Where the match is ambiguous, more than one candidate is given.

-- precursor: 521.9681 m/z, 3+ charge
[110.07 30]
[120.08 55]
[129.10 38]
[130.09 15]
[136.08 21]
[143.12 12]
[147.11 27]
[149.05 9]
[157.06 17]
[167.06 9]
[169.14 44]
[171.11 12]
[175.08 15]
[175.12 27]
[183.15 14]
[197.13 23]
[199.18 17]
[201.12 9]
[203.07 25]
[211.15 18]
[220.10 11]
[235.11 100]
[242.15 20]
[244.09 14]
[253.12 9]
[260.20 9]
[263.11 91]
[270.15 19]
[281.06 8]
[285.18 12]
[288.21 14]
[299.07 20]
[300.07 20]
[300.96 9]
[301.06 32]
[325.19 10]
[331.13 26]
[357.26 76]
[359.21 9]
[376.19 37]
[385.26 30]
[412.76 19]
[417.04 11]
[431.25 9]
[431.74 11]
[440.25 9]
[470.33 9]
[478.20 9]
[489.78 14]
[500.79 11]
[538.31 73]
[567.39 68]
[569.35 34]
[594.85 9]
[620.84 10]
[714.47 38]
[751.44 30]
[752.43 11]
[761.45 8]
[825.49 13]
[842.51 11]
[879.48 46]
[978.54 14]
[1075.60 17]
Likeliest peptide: DFLIPVQTQHPIR
Match confidence: confident
Chemical formula: C72H114N20O19
Error: +16.3 ppm
Protein match: Glucose-6-phosphate isomerase (GPI, P06744)
Residues: 405-417
Organism: Homo sapiens
Neutral mass: 1562.882 Da
Specificity: one end was not made by the enzyme
Order not shown by the fragments: D1-F2, T8-H10
Labelled peaks: y1 at 175.12, y2 at 288.21, y3 at 385.26, y6 at 751.44, y7 at 879.48, y7^2 at 440.25, y8 at 978.54, y8^2 at 489.78, y9 at 1075.60, y9^2 at 538.31, y10^2 at 594.85, b2 at 263.11, b3 at 376.19, y7-H2O^2 at 431.25, y7-NH3^2 at 431.74, a2 at 235.11, internal IP-CO at 183.15, internal IP at 211.15, internal PVQ at 325.19, imm H at 110.07, imm F at 120.08

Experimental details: The sample is from Homo sapiens. Conditions of this sample: strain: HK-2; material: cells; treatment: sodium oxalate. Peptides were produced with trypsin as the protease. MS instrument: Q Exactive | fragmentation: HCD.